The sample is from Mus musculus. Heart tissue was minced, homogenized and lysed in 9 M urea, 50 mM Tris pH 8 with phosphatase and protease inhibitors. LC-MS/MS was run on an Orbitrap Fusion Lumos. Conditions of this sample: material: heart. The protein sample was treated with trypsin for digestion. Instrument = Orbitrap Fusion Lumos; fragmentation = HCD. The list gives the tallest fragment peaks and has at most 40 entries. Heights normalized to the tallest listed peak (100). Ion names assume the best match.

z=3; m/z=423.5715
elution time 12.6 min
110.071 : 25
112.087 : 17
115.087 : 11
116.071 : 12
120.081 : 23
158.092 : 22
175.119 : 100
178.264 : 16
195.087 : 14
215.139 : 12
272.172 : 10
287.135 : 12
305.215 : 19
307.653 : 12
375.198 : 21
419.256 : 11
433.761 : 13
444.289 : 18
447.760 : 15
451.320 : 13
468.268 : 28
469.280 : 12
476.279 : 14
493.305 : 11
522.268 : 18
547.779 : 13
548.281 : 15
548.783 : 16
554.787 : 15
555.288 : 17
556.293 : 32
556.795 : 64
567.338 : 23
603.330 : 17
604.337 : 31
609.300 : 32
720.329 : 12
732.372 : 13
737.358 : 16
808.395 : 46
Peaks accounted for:
* 112.087 = imm(R-NH3)
* 120.081 = imm(F)
* 158.092 = y1-NH3
* 175.119 = y1
* 287.135 = y2-NH3
* 305.215 = cleaved tag
* 375.198 = y3
* 447.760 = b5(2+)
* 522.268 = y4
* 609.300 = y5
* 720.329 = y6-NH3
* 737.358 = y6
* 808.395 = y7
Candidate: (tmtpro)-RAQSFAER
Confidence: secure, 99%
Theoretical neutral mass: 1267.6958 Da | Precursor error: -2.4 ppm | Explained intensity: 42%